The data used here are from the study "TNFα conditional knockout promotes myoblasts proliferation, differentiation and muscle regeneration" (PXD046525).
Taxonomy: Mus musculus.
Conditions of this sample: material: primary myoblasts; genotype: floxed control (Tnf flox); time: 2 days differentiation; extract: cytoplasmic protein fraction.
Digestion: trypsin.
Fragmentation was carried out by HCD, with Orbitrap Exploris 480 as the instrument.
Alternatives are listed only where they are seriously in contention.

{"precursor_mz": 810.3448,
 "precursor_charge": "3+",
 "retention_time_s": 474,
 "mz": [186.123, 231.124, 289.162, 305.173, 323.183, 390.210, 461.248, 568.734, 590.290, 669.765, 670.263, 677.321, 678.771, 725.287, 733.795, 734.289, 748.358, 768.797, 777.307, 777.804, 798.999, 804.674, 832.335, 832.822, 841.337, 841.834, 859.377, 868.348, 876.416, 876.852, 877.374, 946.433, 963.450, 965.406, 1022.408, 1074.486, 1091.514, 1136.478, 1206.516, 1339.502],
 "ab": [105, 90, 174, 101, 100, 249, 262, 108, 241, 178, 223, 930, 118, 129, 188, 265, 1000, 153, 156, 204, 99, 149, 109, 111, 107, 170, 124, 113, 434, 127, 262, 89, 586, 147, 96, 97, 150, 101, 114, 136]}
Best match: GKHPDGEEDGNSDQSQASEATGGR - very high, 99%
Modifications: none
Molecular formula: C93H145N33O44
Mass error: +0.1 ppm
Share of listed intensity explained: 85%
Bond coverage: 14 of 23
Protein match: Melanoma-associated antigen D1 (Maged2, Q9ER67)
Protein positions: 180-203
Identified fragments: b2 = 186.123 | y5^2 = 231.124 | y3 = 289.162 | b3-H2O = 305.173 | b3 = 323.183 | y4 = 390.210 | y5 = 461.248 | b11^2 = 568.734 | y6 = 590.290 | b13^2 = 669.765 | b13^2 iso1 = 670.263 | y7 = 677.321 | b14-NH3^2 = 725.287 | b14^2 = 733.795 | y8 = 748.358 | b15-NH3^2 = 768.797 | b15^2 = 777.307 | b15^2 iso1 = 777.804 | precursor-NH3^3 = 804.674 | b16-H2O^2 = 832.335 | b16-NH3^2 = 832.822 | b16^2 = 841.337 | b16^2 iso1 = 841.834 | b17-NH3^2 = 868.348 | y9 = 876.416 | b17^2 = 876.852 | y10-NH3 = 946.433 | y10 = 963.450 | b9 = 965.406 | b10 = 1022.408 | y11-NH3 = 1074.486 | y11 = 1091.514